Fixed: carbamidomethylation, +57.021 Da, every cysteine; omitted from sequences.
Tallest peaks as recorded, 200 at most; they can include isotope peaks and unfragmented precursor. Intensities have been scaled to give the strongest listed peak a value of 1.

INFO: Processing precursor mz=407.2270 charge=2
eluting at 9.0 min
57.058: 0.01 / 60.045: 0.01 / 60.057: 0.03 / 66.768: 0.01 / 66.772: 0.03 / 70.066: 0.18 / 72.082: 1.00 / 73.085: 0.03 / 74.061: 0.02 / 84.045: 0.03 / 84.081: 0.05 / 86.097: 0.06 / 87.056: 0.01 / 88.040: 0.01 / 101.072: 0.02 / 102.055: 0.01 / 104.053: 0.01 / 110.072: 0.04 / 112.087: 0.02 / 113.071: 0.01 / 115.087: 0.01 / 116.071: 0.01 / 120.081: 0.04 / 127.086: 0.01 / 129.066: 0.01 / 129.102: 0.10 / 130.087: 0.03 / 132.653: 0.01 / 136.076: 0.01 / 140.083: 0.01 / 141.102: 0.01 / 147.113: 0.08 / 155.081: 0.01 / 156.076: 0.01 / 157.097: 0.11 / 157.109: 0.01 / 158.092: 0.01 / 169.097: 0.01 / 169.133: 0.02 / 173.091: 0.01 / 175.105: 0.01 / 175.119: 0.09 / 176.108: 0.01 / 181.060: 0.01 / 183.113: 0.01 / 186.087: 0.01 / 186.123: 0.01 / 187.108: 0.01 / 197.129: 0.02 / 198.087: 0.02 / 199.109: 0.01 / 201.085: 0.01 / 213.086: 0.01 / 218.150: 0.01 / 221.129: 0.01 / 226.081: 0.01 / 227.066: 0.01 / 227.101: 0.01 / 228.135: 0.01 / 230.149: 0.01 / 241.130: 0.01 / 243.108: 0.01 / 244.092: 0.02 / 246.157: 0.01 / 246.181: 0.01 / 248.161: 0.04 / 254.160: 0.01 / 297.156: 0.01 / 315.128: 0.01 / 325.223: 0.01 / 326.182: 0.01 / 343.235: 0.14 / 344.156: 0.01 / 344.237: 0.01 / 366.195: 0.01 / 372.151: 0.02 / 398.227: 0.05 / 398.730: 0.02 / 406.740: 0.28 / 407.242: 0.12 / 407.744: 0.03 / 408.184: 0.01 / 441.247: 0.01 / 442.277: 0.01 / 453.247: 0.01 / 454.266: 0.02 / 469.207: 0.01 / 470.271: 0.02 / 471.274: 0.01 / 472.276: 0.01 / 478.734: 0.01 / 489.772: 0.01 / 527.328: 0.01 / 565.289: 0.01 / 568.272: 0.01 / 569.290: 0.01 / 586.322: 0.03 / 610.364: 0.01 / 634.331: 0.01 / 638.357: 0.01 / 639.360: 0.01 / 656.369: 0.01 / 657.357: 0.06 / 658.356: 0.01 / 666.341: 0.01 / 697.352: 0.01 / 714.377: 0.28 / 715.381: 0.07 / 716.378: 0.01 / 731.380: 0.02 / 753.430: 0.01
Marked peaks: 147.113: y1 +K, 246.181: y2 +V, 343.235: y3 +P, 472.276: y4 +E, 586.322: y5 +N, 657.357: y6 +A, 714.377: y7 +G, 157.097: b2 +VG, 228.135: b3 +A, 568.272: b6 +NEP, 130.087: y1-NH3, 325.223: y3-H2O, 454.266: y4-H2O, 569.290: y5-NH3, 697.352: y7-NH3, 129.102: a2, 101.072: internal-GA-CO, 129.066: internal-GA, 158.092: internal-AN-CO, 169.133: internal-PV-CO, 186.087: internal-AN, 197.129: internal-PV, 199.109: internal-EP-CO, 226.081: internal-NE-H2O, 227.101: internal-EP, 243.108: internal-GAN, 244.092: internal-NE, 315.128: internal-ANE, 372.151: internal-GANE, 70.066: imm. P, 72.082: imm. V, 84.045: imm. E-H2O, 84.081: imm. K-NH3, 87.056: imm. N, 102.055: imm. E, 73.085: imm. V 13C, 344.237: y3 13C, 658.356: y6 13C, 715.381: y7 13C, 716.378: y7 13C2
Leading candidate: VGANEPVK - 99%
Modified residues: none
Elemental formula: C35H60N10O12
Monoisotopic mass: 812.4392 Da
Precursor error: +0.3 ppm
Share of listed intensity explained: 66%
Bonds covered: 7 of 7
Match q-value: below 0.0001
Protein match: DNA-binding reponse regulator HsfA (hsfA, Q1D1F9)
Residues: 272-279
Species: Myxococcus xanthus

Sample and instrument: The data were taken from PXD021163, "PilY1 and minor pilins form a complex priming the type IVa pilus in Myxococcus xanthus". Taxon: Myxococcus xanthus DK 1622. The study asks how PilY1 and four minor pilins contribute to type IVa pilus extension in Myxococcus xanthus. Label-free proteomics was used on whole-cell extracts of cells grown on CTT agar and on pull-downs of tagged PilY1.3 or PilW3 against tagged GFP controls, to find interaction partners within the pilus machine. Experimental condition: strain: DK1622 derivative. Proteolytic enzyme: trypsin. Data were collected on Q Exactive.